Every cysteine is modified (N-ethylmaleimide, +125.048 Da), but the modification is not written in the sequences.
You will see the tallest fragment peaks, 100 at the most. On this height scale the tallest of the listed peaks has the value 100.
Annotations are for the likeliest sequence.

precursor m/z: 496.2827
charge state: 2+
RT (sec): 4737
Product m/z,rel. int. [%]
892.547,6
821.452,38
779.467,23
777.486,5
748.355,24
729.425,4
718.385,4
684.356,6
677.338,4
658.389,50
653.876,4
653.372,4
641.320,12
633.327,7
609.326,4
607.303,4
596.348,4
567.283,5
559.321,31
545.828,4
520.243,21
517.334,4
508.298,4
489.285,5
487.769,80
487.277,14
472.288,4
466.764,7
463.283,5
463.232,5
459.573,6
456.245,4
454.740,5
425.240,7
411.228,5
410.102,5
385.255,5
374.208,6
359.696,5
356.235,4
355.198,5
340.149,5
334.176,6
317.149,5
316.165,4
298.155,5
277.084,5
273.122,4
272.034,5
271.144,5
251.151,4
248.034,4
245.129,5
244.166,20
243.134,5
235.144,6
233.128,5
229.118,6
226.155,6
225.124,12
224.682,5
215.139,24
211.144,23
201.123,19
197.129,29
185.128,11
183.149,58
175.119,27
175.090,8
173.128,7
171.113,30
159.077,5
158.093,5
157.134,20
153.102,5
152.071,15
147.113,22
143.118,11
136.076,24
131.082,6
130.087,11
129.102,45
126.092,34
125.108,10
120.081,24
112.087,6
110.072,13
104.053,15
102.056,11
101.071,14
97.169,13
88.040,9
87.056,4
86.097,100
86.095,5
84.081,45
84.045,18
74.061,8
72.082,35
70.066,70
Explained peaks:
mz,ion
175.119,y1 +R
385.255,y3 +PL
472.288,y4 +S
559.321,y5 +S
658.389,y6 +V
821.452,y7 +Y
411.228,y7^2
171.113,b1 +(+42.01)-K
334.176,b2 +Y
607.303,b5 +VSS
158.093,y1-NH3
316.165,b2-H2O
317.149,b2-NH3
143.118,a1
487.277,parent-H2O^2
487.769,parent-NH3^2
70.066,Imm-P
72.082,Imm-V
84.081,Imm-K-NH3
86.097,Imm-L/I
112.087,Imm-R-NH3
136.076,Imm-Y
Ranked matches:
#1 (+42.01)-KYVSSPLR: 90%
Mods: acetylation on the N-terminus
Theoretical neutral mass: 990.5498 Da
Share of listed intensity explained: 43%
Bonds covered: 6 of 7
Measured neutral mass: 990.551 Da
Order not fixed by the main ion series: P6-L7

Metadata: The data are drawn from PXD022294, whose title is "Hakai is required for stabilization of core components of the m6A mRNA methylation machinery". Sample from Drosophila melanogaster. Recorded for this sample: strain: S2R+; material: cells; genotype: control knockdown (lacZ dsRNA). Enzyme used for proteolysis: trypsin. The fragmentation method was HCD, and the measurements were made on Q Exactive Plus.